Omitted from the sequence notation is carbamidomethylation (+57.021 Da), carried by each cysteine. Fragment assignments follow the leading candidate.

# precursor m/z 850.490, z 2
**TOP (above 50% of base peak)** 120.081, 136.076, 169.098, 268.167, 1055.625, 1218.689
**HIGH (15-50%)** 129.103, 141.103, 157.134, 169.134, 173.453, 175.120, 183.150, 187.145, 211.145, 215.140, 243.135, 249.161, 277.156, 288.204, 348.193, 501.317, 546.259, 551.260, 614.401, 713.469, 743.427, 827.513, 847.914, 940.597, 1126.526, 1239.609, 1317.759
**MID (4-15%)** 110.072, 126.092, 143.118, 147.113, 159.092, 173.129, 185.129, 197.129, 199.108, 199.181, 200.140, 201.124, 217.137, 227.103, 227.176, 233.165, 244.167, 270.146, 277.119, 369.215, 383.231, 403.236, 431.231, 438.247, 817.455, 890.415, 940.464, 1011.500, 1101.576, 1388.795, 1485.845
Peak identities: Imm-Y 136.08; y1 175.12; a2 187.15; b2-H2O 197.13; b2 215.14; internal-PAV 268.17; internal-TPA 270.15; y2 288.20; internal-TPAV 369.22; b4 383.23; internal-PAVY 431.23; y4 501.32; internal-PAVYD 546.26; y5 614.40; y6 713.47; y13^2+ 743.43; y7 827.51; y8 940.60; y9 1055.63; y10 1218.69; y11 1317.76; y12 1388.80; y13 1485.85
Interpretation: ITPAVYDLNVLNVLR
Match probability: 99%
Other possibilities: none in contention
Modified residues: none; Chemical formula: C78H130N20O22; Share of listed intensity explained: 46%; Neutral mass: 1698.965 Da; Order not fixed by the main ion series: I1-T2, N12-V13

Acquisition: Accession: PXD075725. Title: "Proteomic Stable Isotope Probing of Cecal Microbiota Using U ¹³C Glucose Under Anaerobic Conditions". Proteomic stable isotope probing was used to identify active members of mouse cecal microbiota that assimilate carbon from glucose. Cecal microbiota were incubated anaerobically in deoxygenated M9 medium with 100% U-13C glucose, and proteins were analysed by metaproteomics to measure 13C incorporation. The sample: organism: mouse cecal microbiota; treatment: 100% U-13C glucose labelling; medium: deoxygenated M9 medium with 0.3 g/L sodium thioglycolate; setting: anaerobic incubation. The protease used was trypsin. Spectra from Orbitrap Fusion Lumos, fragmentation method HCD.